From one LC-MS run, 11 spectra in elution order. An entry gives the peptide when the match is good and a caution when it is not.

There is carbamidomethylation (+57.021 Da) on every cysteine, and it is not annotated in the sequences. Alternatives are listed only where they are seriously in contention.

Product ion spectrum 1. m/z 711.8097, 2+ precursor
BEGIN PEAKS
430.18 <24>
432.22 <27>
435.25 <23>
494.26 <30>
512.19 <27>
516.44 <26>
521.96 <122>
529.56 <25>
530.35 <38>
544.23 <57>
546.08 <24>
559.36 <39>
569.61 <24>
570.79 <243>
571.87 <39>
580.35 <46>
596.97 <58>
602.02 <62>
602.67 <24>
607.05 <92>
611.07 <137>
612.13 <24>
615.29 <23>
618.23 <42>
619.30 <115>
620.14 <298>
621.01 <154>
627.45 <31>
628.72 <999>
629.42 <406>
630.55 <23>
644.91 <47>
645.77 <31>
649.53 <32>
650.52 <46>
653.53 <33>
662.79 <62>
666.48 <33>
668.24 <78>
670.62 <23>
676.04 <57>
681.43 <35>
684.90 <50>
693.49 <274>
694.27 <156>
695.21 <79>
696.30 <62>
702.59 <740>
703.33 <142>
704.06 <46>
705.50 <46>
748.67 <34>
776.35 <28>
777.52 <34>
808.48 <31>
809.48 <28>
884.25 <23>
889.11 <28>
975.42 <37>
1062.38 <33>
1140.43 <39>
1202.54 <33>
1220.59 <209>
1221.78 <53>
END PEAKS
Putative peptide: CRELGCGAASGTPS (60%)
Measured neutral mass: 1421.605 Da
What each peak is: y5-H2O at 430.18; b4 at 559.36; b12 2+ at 611.07; precursor-H2O 2+ at 702.59; b6 at 776.35; b9 at 975.42; b10 at 1062.38; b12-H2O at 1202.54; b12 at 1220.59; b12 iso1 at 1221.78

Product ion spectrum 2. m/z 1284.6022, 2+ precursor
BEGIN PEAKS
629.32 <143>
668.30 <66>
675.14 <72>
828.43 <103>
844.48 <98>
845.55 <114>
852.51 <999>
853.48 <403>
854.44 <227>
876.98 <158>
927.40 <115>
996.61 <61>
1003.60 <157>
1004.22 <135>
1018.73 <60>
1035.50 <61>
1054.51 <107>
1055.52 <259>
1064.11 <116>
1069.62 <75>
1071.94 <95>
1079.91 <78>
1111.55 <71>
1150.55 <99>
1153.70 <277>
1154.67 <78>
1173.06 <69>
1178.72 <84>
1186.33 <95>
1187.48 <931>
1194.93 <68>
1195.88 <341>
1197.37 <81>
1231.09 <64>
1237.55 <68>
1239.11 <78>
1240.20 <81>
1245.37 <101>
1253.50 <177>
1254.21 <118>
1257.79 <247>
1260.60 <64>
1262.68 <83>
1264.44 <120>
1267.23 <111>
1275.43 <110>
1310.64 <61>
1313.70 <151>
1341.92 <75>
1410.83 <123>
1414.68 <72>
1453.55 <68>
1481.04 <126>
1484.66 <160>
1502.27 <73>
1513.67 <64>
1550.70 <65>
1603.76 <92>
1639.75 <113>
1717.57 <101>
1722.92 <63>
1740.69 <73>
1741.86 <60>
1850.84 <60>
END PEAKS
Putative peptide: TCEATHKTSTSPIVKSFNRN[Deamidated]EC (45%); or TCEATHKTSTSPIVKSFN[Deamidated]RNEC (40%)
Measured neutral mass: 2567.190 Da
What each peak is, taking the likeliest candidate: y5-H2O at 675.14; b7 at 828.43; y7 at 927.40; y17 2+ at 1003.60; y18 2+ at 1054.51; y8 at 1055.52; b11-NH3 at 1187.48; b21 2+ at 1195.88; precursor-H2O 2+ at 1275.43; b13 at 1414.68; b14 at 1513.67; y14 at 1639.75; y15-H2O at 1722.92; y15 at 1740.69; y15 iso1 at 1741.86; y16-H2O at 1850.84

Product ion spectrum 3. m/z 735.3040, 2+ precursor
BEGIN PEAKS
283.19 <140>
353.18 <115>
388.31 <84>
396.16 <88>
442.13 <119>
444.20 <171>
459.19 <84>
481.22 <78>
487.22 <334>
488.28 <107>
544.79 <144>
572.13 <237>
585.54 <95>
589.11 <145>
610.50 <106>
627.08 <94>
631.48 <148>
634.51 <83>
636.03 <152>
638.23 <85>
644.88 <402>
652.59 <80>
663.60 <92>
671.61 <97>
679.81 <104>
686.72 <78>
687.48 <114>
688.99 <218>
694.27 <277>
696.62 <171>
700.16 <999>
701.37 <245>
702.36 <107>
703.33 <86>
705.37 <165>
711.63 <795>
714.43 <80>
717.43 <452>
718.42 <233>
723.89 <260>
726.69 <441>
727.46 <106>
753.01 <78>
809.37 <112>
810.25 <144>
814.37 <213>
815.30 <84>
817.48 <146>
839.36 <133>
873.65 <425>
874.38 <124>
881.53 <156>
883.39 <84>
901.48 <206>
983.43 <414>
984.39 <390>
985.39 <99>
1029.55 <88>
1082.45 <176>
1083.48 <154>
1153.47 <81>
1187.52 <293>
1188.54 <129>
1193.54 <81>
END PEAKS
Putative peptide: GCVAVGSTTCQASGD (25%)
Measured neutral mass: 1468.593 Da
What each peak is: b4 at 388.31; a5 or y5-H2O at 459.19; b5 at 487.22; b5 iso1 at 488.28; b7 at 631.48; b8-H2O at 714.43; precursor-H2O 2+ at 726.69; y8 at 839.36; y10 at 983.43; y11 at 1082.45; y11 iso1 at 1083.48; y12 at 1153.47

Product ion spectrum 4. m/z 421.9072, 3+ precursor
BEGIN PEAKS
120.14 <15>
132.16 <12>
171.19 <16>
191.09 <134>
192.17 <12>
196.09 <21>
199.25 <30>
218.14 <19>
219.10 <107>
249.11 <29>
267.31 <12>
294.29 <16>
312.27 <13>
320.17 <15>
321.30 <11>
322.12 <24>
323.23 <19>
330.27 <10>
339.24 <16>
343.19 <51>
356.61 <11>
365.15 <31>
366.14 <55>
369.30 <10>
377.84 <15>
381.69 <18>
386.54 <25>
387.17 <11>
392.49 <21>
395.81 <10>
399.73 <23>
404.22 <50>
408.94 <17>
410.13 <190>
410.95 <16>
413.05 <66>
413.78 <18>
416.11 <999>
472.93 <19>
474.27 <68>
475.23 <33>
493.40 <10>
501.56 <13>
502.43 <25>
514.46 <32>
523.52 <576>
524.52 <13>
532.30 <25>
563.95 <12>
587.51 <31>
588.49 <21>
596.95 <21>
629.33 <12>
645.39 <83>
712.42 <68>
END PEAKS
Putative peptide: AFTQKTIDRLA (99%)
Mods: none | Precursor error: +1.2 ppm | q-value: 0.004 | Measured neutral mass: 1262.700 Da | Residues the ladder does not order: T3-T6, D8-A11
What each peak is: a2 at 191.09; b2 at 219.10; precursor-H2O 3+ at 416.11; y4 at 474.27; y9 2+ at 523.52; y5 at 587.51; y10 2+ at 596.95

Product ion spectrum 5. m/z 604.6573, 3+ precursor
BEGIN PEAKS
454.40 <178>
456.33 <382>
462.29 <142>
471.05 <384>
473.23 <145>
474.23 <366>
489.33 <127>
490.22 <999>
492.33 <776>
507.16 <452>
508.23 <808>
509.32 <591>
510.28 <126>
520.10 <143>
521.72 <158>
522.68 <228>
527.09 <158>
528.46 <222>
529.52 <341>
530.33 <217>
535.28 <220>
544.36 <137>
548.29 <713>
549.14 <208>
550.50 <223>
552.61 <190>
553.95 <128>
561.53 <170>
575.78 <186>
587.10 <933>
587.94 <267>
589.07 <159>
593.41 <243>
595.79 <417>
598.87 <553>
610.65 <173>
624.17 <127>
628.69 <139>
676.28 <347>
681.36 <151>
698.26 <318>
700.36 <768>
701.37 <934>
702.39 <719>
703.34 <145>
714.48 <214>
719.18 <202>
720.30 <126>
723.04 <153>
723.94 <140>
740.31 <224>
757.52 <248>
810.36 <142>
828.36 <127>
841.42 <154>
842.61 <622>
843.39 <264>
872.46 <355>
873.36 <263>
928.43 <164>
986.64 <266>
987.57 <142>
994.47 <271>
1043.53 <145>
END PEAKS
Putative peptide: KGLN[Deamidated]LTEDTYKPRIY (80%)
Measured neutral mass: 1810.950 Da
What each peak is: y7 2+ at 471.05; y8 2+ at 528.46; y4 at 548.29; y4 iso1 at 549.14; precursor-H2O 3+ at 598.87; y5 at 676.28; b12 2+ at 681.36; y11 2+ at 700.36; y12 2+ or b7 at 757.52; y14 2+ at 842.61; b8 at 872.46

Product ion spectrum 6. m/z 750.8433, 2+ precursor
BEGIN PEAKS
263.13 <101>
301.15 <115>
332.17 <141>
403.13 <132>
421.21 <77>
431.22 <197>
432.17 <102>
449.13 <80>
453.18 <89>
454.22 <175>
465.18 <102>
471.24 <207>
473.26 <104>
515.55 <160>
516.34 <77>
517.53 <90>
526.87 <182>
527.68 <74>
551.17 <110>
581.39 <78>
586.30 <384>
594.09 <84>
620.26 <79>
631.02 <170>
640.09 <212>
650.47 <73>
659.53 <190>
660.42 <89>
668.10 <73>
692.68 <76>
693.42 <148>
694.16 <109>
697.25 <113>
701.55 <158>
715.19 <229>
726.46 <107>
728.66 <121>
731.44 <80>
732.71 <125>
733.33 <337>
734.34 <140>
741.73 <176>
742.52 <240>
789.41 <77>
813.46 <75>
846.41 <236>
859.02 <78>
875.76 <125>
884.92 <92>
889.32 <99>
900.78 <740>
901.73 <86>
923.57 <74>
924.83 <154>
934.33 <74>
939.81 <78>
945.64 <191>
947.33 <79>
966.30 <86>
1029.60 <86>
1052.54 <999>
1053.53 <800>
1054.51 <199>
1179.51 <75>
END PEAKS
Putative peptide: FDSVPTSRECVGF (99%)
Mods: only the fixed ones | Precursor error: +0.4 ppm | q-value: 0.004 | Measured neutral mass: 1499.672 Da | Residues the ladder does not order: F1-D2, S3-V4, P5-C10, V11-F13
What each peak is: b2 at 263.13; b3-H2O at 332.17; a4 at 421.21; b4-H2O at 431.22; b4 at 449.13; y9 2+ at 526.87; precursor-H2O 2+ at 741.73; y9 at 1052.54; y9 iso1 at 1053.53; b10 at 1179.51

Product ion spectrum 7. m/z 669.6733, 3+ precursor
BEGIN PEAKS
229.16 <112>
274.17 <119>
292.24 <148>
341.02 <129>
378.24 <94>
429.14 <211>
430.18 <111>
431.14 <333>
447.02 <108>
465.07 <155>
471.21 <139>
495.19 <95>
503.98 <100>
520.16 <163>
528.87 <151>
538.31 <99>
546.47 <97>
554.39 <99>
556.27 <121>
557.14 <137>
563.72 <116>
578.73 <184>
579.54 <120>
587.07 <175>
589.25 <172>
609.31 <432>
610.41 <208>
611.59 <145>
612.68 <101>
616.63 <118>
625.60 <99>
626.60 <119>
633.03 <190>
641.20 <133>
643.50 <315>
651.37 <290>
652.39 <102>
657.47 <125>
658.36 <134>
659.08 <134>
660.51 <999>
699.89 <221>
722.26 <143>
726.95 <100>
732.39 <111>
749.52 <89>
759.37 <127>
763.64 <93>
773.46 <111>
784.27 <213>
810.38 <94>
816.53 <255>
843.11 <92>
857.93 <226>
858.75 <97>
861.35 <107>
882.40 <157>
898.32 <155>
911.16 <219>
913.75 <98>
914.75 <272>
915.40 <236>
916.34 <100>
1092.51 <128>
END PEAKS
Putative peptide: VSVNERVMPICLPSKDY (99%)
Mods: only the fixed ones | Precursor error: +0.8 ppm | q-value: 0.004 | Protein: Haptoglobin (HP, P00738) | Measured neutral mass: 2005.998 Da | Residues the ladder does not order: V1-S2, N4-V7, P9-I10, P13-D16
What each peak is: y4-NH3 at 495.19; y5 at 609.31; y5 iso1 at 610.41; b11 2+ at 643.50; b12 2+ at 699.89; y6 at 722.26; b7 at 784.27; y14 2+ at 861.35; y7 at 882.40; y15 2+ at 911.16; b16 2+ at 913.75; b8 at 915.40; b8 iso1 at 916.34; y9 at 1092.51

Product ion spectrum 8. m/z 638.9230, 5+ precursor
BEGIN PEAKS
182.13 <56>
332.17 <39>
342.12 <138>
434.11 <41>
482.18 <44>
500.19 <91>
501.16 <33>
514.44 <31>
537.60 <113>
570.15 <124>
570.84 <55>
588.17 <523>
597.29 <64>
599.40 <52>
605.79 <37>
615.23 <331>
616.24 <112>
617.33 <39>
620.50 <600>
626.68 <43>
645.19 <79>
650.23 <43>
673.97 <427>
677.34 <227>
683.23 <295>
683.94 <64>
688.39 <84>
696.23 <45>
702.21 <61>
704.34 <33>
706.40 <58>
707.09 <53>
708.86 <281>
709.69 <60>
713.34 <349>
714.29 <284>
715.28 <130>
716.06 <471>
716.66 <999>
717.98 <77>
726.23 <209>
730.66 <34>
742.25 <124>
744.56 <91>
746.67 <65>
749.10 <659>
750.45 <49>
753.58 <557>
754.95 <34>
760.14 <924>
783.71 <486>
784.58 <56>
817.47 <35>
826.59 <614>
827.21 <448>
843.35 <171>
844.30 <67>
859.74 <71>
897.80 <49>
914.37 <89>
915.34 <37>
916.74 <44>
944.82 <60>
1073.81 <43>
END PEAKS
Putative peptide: TQ[Deamidated]KTIDRLAGKPTHVNVSVVMAEVDGTCY (55%); or TQKTIDRLAGKPTHVN[Deamidated]VSVVMAEVDGTCY (25%)
Measured neutral mass: 3189.579 Da
What each peak is, taking the likeliest candidate: y1 at 182.13; y2 at 342.12; y4-H2O at 482.18; y4 at 500.19; y4 iso1 at 501.16; b16 3+ at 588.17; y5-H2O at 597.29; y5 at 615.23; y5 iso1 at 616.24; b19 3+ at 683.23; b6 at 688.39; y6-H2O at 696.23; b21 3+ at 760.14; b22 3+ at 783.71; b23 3+ or b7-H2O at 826.59; y7 at 843.35; y8 at 914.37; y8 iso1 at 915.34

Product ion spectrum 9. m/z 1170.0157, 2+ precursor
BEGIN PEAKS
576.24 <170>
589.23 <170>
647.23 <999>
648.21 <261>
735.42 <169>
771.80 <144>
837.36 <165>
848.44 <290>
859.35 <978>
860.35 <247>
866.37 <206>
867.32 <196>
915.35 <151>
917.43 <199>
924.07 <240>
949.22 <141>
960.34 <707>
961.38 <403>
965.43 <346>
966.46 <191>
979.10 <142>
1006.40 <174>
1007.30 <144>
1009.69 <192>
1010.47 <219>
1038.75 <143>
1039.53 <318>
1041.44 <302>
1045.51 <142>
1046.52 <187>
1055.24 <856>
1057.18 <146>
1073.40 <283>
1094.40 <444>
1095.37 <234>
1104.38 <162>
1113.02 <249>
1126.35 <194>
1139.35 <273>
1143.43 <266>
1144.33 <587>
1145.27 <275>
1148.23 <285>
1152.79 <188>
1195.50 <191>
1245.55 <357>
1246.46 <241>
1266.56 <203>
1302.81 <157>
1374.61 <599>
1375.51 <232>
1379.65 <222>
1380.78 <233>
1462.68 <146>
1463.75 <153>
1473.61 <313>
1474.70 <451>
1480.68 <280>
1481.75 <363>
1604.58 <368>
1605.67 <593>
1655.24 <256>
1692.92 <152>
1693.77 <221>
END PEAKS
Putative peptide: VYGGETKMVETALTPDACYPD plus a sodium ion in place of a proton (+21.982 Da), site not determined (90%)
Protein: Immunoglobulin J chain (JCHAIN, P01591) | Measured neutral mass: 2338.017 Da
What each peak is: y4 at 576.24; b6-H2O at 589.23; y5 at 647.23; y5 iso1 at 648.21; b7 at 735.42; b8-H2O at 848.44; y7 at 859.35; y7 iso1 at 860.35; b8 at 866.37; y16 2+ at 917.43; y8 at 960.34; y8 iso1 at 961.38; b9 at 965.43; b9 iso1 at 966.46; y18 2+ at 1010.47; y9 at 1073.40; b10 at 1094.40; b10 iso1 at 1095.37; y10 at 1144.33; y10 iso1 at 1145.27; b11 at 1195.50; y11 at 1245.55; y11 iso1 at 1246.46; b12 at 1266.56; y12 at 1374.61; y12 iso1 at 1375.51; b13 at 1379.65; b13 iso1 at 1380.78; b14-H2O at 1462.68; b14-NH3 at 1463.75; y13 at 1473.61; b14 at 1480.68; y14 at 1604.58; b16 at 1692.92

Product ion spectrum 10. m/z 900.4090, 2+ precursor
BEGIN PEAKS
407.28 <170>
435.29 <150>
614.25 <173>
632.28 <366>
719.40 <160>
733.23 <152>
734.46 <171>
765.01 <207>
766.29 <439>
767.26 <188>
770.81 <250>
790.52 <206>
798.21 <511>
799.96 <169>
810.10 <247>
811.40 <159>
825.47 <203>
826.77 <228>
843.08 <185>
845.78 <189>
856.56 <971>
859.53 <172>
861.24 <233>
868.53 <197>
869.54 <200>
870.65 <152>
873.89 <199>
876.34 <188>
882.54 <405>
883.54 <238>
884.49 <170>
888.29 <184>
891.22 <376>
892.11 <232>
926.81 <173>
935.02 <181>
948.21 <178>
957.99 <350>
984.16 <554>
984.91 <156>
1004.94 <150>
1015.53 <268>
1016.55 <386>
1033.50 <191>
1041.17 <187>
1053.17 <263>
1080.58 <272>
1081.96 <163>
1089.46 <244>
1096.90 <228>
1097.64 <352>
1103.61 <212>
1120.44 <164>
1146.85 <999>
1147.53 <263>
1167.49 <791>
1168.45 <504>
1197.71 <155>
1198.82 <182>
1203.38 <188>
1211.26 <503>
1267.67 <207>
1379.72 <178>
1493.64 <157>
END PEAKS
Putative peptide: SLTCAVSGGSISSSNWW with an M+1 precursor (90%)
Mods: only the fixed ones | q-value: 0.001 | Protein: Immunoglobulin heavy variable 4-4 (IGHV4-4, A0A075B6R2) | Measured neutral mass: 1798.803 Da (M+1 peak) | Residues the ladder does not order: S1-V6, G8-I11, S13-W17
What each peak is: b6-H2O at 614.25; b6 at 632.28; b7 at 719.40; y6 at 766.29; y6 iso1 at 767.26; precursor-H2O 2+ at 891.22; b11-H2O at 1015.53; b11 at 1033.50; y10 at 1080.58; b12 at 1120.44; y11 at 1167.49; y11 iso1 at 1168.45

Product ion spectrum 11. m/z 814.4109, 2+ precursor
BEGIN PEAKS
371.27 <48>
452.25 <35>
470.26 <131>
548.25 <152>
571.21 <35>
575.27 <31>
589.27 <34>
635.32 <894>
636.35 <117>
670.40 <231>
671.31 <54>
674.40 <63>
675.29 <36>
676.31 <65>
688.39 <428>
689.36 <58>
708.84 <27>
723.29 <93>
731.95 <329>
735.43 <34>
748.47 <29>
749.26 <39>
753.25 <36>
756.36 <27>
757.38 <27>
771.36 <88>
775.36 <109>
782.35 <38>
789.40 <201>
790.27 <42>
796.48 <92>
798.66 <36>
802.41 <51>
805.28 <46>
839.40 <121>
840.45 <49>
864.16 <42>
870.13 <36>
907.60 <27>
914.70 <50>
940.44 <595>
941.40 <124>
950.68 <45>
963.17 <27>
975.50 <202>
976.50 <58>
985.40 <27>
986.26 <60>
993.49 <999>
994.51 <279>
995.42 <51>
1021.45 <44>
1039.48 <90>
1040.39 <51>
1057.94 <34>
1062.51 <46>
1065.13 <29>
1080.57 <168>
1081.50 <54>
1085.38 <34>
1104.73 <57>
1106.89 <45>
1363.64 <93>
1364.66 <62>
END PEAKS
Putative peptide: TITCLVTGFSPADVF (90%)
Mods: only the fixed ones | Precursor error: +6.7 ppm | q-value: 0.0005 | Measured neutral mass: 1626.807 Da | Residues the ladder does not order: T1-L5, P11-D13, V14-F15
What each peak is: y5 at 548.25; b5-H2O at 571.21; b5 at 589.27; y6 at 635.32; y6 iso1 at 636.35; b6-H2O at 670.40; b6 at 688.39; b6 iso1 at 689.36; b7-H2O at 771.36; y7 at 782.35; b7 at 789.40; b7 iso1 at 790.27; y8 at 839.40; y8 iso1 at 840.45; y9 at 940.44; y9 iso1 at 941.40; b9-H2O at 975.50; b9-H2O iso1 at 976.50; b9 at 993.49; b9 iso1 at 994.51; y10-H2O at 1021.45; y10 at 1039.48; y10 iso1 at 1040.39; b10-H2O at 1062.51; b10 at 1080.57; b10 iso1 at 1081.50; b13 at 1363.64; b13 iso1 at 1364.66

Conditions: Taxonomy: Homo sapiens. Immunoprecipitation with anti-THP+EHP antibody; urea denaturation, TCEP reduction, chloroacetamide alkylation, PNGase F deglycosylation, trypsin/LysC or chymotrypsin digestion, C18 cleanup; Orbitrap Fusion Lumos (CID or EThcD) or Exploris 480 with FAIMS. Conditions of this sample: method: Orbitrap Fusion Lumos, chymotrypsin digest, CID. The protease used was chymotrypsin. The experiment used CID for fragmentation. Low-resolution MS/MS; allow 0.5 m/z on fragment masses.